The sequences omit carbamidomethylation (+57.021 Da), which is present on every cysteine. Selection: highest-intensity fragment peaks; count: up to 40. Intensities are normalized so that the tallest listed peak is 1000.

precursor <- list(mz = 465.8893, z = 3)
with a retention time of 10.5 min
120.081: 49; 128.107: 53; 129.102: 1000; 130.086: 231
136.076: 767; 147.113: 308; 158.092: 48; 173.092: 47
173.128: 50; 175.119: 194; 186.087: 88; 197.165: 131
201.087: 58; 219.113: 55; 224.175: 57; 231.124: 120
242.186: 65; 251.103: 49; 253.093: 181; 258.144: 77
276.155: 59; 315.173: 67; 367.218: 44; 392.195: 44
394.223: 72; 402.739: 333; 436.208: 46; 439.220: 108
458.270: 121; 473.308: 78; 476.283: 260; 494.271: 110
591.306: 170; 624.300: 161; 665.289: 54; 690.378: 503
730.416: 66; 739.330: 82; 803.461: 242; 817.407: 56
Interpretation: LKHDYN(deam)GQYEK (secure)
Modified residues: deamidation on N6
Error: -0.4 ppm
Intensity explained: 48%
Bond coverage: 7 of 10
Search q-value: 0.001
Precursor neutral mass: 1394.646 Da
Identified fragments: 129.102 y1-H2O | 130.086 y1-NH3 | 136.076 imm Y | 147.113 y1 | 224.175 b2-H2O | 242.186 b2 | 258.144 y2-H2O | 276.155 y2 | 439.220 y3 | 494.271 b4 | 624.300 y5 | 739.330 y6

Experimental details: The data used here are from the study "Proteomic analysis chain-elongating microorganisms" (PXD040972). The digesting enzyme was trypsin. Peptides were fragmented with HCD and the spectra were recorded on Q Exactive.